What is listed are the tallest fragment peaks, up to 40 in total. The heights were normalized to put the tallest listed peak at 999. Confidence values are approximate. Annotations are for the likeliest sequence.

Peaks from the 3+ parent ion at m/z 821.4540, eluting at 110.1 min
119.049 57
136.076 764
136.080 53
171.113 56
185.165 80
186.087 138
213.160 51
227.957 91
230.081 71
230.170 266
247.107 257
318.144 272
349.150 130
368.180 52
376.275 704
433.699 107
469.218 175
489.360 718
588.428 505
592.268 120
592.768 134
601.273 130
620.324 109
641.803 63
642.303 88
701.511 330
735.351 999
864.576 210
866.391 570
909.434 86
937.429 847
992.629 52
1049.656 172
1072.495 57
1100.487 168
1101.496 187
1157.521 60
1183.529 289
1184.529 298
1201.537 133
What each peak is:
376.275  y(1) +K[TMT6plex]
489.360  y(2) +L
588.428  y(3) +V
701.511  y(4) +L
864.576  y(5) +Y
992.629  y(6) +Q
1049.656  y(7) +G
620.324  b(4)
735.351  b(5) +D
866.391  b(6) +M
937.429  b(7) +A
1100.487  b(8) +Y
1201.537  b(9) +T
1183.529  b(9)-H2O
909.434  a(7)
1072.495  a(8)
171.113  LG internal
185.165  VL-CO internal
186.087  GQ internal
213.160  VL internal
349.150  GQY internal
136.076  Y immonium
230.170  intact tag
1101.496  b(8) M+1
1184.529  b(9)-H2O M+1
Possible identities:
1. [TMT6plex]-DAGFDMAYTVLGQYLVLK[TMT6plex]	very high, 99%
Calculated monoisotopic mass: 2461.3333 Da; Mass error: +2.8 ppm; From protein: Barrier-to-autointegration factor (baf, Q9VLU0); Measured neutral mass: 2461.340 Da

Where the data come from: Taxon: Drosophila melanogaster. Sample details: material: embryos; time: 18-24 h after egg laying; extract: anti-HA immunoprecipitation; mixed conditions: BRWD3-HA IP and Oregon-R control IP, 3 replicates each. The proteins had been digested by trypsin. MS2 spectra: HCD, acquired on Orbitrap Fusion.